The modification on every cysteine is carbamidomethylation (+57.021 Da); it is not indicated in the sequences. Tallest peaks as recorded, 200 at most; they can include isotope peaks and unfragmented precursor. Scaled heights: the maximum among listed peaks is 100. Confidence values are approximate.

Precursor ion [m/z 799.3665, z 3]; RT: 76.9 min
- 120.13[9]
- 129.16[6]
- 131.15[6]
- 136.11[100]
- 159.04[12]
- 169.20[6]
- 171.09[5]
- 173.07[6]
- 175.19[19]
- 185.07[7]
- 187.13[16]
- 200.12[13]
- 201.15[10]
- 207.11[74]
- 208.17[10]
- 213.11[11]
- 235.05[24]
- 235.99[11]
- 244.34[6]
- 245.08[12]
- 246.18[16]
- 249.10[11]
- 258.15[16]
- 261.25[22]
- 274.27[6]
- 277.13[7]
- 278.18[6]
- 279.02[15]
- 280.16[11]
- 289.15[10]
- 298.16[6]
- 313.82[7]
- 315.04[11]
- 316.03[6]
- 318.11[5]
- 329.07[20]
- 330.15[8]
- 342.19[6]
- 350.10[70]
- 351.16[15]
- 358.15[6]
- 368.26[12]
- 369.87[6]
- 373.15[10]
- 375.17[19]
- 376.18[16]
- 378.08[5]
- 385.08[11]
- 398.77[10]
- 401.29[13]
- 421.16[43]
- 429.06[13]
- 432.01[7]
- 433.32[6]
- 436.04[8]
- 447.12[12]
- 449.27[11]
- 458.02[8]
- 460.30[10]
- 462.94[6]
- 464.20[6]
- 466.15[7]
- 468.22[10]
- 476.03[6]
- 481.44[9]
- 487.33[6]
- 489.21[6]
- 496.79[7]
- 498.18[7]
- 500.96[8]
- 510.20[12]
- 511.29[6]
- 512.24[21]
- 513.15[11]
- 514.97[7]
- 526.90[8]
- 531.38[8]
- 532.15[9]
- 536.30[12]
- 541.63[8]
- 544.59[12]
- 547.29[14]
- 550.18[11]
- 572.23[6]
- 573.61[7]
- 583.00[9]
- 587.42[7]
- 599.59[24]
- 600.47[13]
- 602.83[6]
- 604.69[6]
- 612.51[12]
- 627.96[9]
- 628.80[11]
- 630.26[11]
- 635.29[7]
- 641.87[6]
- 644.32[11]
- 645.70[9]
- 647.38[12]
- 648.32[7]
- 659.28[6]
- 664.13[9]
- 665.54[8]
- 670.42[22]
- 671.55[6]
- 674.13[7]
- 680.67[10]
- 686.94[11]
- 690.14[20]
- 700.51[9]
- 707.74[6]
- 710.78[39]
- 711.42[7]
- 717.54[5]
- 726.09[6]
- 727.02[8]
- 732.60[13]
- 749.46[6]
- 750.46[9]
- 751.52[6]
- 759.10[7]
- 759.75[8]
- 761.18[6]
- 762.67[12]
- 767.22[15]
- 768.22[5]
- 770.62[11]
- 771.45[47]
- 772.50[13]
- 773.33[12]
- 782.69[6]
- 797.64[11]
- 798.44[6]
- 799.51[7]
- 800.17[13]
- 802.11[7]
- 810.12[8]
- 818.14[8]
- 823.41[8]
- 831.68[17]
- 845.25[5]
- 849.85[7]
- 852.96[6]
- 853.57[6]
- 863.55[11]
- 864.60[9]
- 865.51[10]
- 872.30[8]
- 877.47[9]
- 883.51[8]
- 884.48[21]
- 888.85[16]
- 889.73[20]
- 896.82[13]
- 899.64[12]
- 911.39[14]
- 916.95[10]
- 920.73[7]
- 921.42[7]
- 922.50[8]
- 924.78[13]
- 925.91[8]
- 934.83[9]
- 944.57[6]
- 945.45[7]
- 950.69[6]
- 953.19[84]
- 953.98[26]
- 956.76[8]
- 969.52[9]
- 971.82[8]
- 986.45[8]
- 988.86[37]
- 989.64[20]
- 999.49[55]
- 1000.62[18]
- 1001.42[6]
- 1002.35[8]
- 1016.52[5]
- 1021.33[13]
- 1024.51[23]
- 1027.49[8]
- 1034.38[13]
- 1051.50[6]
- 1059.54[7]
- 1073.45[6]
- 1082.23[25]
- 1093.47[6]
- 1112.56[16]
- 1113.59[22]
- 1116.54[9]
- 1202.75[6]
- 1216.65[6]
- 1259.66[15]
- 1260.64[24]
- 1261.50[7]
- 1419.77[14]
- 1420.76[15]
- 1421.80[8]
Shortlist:
* AYDAAGADELCFLDITASHEAR, 99%
PTMs: only the fixed ones | Formula: C102H154N28O37S | Backbone bonds with an ion: 18 of 21 | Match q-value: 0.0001 | Species: Methylorubrum extorquens | Measured neutral mass: 2395.078 Da
Peak labels:
  120.13 imm(F)
  136.11 imm(Y)
  175.19 y1
  207.11 a2
  235.05 b2
  246.18 y2
  350.10 b3
  351.16 b3 13C
  358.15 y3-NH3
  375.17 y3
  421.16 b4
  512.24 y4
  670.42 y6
  671.55 y6 13C
  710.78 y12^2
  771.45 y7
  772.50 y7 13C
  831.68 y14^2
  884.48 y8
  888.85 y15^2
  899.64 b17^2
  953.19 y17^2
  988.86 y18^2
  999.49 y9
  1000.62 y9 13C
  1112.56 y10
  1259.66 y11

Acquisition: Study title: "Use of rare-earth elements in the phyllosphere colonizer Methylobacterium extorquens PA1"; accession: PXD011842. Sample from Methylorubrum extorquens PA1. Sample details: strain: PA1; material: bacterial cells. The sample was digested using trypsin. Fragment spectra were generated by HCD and measured on Orbitrap Fusion. Low-resolution MS/MS; allow 0.5 m/z on fragment masses.